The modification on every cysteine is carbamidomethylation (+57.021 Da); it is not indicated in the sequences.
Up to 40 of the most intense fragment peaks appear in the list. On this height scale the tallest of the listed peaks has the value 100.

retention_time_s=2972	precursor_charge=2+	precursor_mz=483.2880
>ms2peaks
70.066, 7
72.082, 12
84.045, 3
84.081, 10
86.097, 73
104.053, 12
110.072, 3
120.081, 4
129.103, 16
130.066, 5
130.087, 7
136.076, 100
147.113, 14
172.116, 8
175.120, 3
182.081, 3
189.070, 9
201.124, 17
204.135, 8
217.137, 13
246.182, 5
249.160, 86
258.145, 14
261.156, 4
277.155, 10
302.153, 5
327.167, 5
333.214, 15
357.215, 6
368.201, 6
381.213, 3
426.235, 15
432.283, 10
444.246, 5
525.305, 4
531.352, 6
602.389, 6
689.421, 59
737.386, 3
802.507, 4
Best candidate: YISAVVSVK (99%)
Modifications: none; Formula: C45H76N10O13; Matched intensity: 79%; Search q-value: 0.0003; Protein: Putative response regulator (PBR_0118, D8DXT5); Position in protein: 62-70; Precursor neutral mass: 964.561 Da; Residues whose order the peaks leave open: none
Identified fragments: 136.076 is immonium Y, 249.160 is a_2, 86.097 is immonium L/I, 689.421 is y_7, 201.124 is internal-IS, 129.103 is y_1-H2O, 333.214 is y_3, 258.145 is internal-SAV, 147.113 is y_1, 72.082 is immonium V, 432.283 is y_4, 277.155 is b_2, 84.081 is immonium K-NH3, 130.087 is y_1-NH3, 531.352 is y_5, 357.215 is internal-SAVV, 602.389 is y_6, 246.182 is y_2, 802.507 is y_8

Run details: Sample origin: Segatella baroniae B14. Conditions of this sample: strain: B14; material: cells; medium: M2-B. Protein cleavage by trypsin. Spectra were recorded on Q Exactive HF using HCD fragmentation.